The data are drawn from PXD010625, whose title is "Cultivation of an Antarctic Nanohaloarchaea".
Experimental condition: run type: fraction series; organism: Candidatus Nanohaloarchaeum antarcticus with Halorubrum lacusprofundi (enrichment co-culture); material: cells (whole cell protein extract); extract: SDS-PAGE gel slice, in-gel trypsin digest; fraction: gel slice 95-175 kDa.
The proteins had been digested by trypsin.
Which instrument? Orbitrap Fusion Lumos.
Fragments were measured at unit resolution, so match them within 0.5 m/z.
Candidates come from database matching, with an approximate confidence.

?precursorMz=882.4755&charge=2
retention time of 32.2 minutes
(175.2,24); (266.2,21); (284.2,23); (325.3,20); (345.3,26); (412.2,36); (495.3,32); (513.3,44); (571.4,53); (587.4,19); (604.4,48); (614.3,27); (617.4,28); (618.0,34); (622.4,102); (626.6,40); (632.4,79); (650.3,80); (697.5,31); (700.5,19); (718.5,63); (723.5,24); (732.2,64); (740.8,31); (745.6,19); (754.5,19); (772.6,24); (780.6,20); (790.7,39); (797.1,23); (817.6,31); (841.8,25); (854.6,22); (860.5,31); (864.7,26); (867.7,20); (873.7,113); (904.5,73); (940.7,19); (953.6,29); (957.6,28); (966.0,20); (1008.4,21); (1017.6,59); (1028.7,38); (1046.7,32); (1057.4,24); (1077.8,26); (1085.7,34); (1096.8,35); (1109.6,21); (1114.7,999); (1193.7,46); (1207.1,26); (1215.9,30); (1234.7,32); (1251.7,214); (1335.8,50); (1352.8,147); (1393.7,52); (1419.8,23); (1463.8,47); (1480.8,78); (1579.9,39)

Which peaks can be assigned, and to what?
175.2 is y(1) +R | 345.3 is y(3) +AV | 571.4 is y(5) +PE | 718.5 is y(6) +F | 817.6 is y(7) +V | 904.5 is y(8) +S | 1017.6 is y(9) +L | 1114.7 is y(10) +P | 1251.7 is y(11) +H | 1352.8 is y(12) +T | 1480.8 is y(13) +Q | 1579.9 is y(14) +V | 284.2 is b(3) +SPV | 412.2 is b(4) +Q | 513.3 is b(5) +T | 650.3 is b(6) +H | 860.5 is b(8) +PL | 1046.7 is b(10) +SV | 1193.7 is b(11) +F | 1419.8 is b(13) +PE | 700.5 is y(6)-18 | 1234.7 is y(11)-17 | 1335.8 is y(12)-17 | 1463.8 is y(13)-17 | 266.2 is b(3)-18 | 495.3 is b(5)-18 | 632.4 is b(6)-18 | 1028.7 is b(10)-18 | 622.4 is a(6) | 873.7 is precursor-18^2

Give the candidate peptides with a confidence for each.
- SPVQTHPLSVFPEAVR 99%